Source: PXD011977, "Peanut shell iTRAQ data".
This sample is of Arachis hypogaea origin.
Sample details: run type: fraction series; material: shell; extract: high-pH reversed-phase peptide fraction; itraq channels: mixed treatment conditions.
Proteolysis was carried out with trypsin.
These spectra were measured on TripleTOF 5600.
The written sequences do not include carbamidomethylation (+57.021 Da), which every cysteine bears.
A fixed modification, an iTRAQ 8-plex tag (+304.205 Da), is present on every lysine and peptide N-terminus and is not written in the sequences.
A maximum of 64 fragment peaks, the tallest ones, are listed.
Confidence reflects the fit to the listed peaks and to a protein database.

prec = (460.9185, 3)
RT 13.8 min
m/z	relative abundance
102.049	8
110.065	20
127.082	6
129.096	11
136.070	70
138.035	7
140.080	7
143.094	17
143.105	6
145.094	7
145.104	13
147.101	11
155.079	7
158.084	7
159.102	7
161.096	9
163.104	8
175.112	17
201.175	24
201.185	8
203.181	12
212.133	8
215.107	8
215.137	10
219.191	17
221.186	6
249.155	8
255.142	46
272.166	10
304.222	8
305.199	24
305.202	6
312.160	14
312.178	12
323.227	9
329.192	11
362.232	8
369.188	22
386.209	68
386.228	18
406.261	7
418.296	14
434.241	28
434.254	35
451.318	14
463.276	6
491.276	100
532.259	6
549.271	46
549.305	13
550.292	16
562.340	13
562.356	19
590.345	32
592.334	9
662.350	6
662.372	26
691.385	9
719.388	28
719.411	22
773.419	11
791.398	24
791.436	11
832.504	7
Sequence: EGVELYGGPR - secure
Chemical formula: C54[13C]7H97N16[15N]O19 | Calculated mass: 1379.7352 Da | Precursor mass error: -1.1 ppm | Intensity explained: 44% | Bonds covered: 8 of 9 | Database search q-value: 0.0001 | Order taken from the database: P9-R10
Ion assignments:
272.17 y2+
329.19 y3+
386.21 y4+
549.27 y5+
662.37 y6+
791.40 y7+
434.25 b1+
491.28 b2+
590.35 b3+
719.39 b4+
255.14 y2-NH3+
369.19 y4-NH3+
532.26 y5-NH3+
406.26 a1+
463.28 a2+
562.36 a3+